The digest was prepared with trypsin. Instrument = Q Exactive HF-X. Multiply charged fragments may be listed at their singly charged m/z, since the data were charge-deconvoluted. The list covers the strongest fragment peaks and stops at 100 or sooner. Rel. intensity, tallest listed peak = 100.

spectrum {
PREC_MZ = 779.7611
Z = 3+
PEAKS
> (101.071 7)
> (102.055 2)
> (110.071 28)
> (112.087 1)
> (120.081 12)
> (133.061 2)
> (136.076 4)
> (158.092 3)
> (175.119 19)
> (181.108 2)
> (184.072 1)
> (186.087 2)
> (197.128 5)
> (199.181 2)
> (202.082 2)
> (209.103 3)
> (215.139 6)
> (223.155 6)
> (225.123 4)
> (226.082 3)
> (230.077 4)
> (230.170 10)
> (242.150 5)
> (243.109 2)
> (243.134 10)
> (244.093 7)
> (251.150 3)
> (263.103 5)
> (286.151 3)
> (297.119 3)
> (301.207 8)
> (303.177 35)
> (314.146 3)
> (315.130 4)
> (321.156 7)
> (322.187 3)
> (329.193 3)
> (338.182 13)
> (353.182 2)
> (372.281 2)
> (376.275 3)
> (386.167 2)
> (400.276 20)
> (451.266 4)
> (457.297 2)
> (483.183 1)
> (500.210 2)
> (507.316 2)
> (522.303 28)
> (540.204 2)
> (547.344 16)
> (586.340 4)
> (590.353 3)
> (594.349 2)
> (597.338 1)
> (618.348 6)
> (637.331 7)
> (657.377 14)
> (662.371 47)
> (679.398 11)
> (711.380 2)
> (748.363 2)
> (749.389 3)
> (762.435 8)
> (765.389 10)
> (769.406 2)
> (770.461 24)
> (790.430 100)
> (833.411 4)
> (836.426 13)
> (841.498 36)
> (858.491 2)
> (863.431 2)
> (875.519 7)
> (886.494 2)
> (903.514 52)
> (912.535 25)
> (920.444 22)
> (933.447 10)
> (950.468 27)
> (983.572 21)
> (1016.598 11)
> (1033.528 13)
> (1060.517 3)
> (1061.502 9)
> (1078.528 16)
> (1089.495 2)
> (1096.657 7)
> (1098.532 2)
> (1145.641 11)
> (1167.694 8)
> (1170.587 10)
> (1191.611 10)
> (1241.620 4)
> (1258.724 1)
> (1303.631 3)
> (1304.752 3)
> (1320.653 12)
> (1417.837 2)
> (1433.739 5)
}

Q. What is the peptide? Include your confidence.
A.
1. [+229.1629]-GAVEALAAALAHISGATSVDQR (98%)

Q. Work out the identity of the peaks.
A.
- 175.12: y1
- 303.18: y2
- 353.18: y6++
- 833.41: y8
- 920.44: y9
- 1033.53: y10
- 1170.59: y11
- 1241.62: y12
- 457.30: b3
- 586.34: b4
- 657.38: b5
- 770.46: b6
- 841.50: b7
- 912.54: b8
- 983.57: b9
- 1096.66: b10
- 1167.69: b11
- 1304.75: b12
- 1417.84: b13
- 158.09: y1-NH3
- 286.15: y2-NH3
- 858.49: b17-H2O++
- 322.19: internal LAH
- 101.07: imm(Q)
- 102.06: imm(E)
- 110.07: imm(H)
- 112.09: imm(R-NH3)
- 230.17: whole tag
Likely interfering peptide: [+229.1629]-AVFDQIIELQNAQDAIYR/3 at m/z 779.42, with y2 338.18, b2 400.28, y3 451.27, y4 522.30, b3 547.34, y5 637.33, b4 662.37, y6 765.39, b5 790.43, y7 836.43, b6 903.51, y8 950.47, b7 1016.60, y9 1078.53, b8 1145.64, y10 1191.61, b9 1258.72, y11 1320.65, y12 1433.74